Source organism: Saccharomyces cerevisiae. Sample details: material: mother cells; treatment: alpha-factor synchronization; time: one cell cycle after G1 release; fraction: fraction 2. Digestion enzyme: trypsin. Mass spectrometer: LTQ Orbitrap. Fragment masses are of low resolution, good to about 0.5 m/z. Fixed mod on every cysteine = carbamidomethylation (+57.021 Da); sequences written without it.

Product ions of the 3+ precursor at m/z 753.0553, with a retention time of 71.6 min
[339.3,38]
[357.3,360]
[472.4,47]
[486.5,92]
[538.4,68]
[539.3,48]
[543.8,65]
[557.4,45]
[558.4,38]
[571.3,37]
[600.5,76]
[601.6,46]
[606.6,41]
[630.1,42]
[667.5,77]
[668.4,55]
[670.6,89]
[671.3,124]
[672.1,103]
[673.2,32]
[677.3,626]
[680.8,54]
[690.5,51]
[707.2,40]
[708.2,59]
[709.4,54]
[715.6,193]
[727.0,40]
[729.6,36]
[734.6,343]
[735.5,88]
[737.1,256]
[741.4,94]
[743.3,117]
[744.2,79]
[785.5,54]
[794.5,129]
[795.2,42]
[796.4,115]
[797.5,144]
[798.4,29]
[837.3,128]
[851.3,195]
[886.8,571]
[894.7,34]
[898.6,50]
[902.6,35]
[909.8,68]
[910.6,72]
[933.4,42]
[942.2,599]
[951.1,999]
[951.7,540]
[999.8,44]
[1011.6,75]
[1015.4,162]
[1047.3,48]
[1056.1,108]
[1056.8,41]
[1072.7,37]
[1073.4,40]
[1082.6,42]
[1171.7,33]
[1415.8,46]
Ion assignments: 357.3 = y3 or b3; 472.4 = y4; 486.5 = b4; 557.4 = b5; 600.5 = y5; 630.1 = y11++; 670.6 = b6; 671.3 = y18-H2O+++ or y12-H2O++; 677.3 = y18+++; 715.6 = y19+++; 729.6 = y6; 737.1 = y13++; 785.5 = b7; 794.5 = y14++; 851.3 = y15++; 886.8 = y16++; 898.6 = b8; 942.2 = b17-H2O++ or y17-H2O++; 951.1 = y17++ or b17++; 1015.4 = y18++; 1056.1 = b19++; 1072.7 = y19++; 1171.7 = b11; 1415.8 = b13
Best match: IDKEALDLTGDEDLEKDPIK [firm, 99%]
PTMs: none
Chemical formula: C97H161N23O38
Theoretical neutral mass: 2256.1373 Da
Intensity explained: 61%
Backbone bonds with an ion: 14 of 19
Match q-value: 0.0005
Precursor neutral mass: 2256.144 Da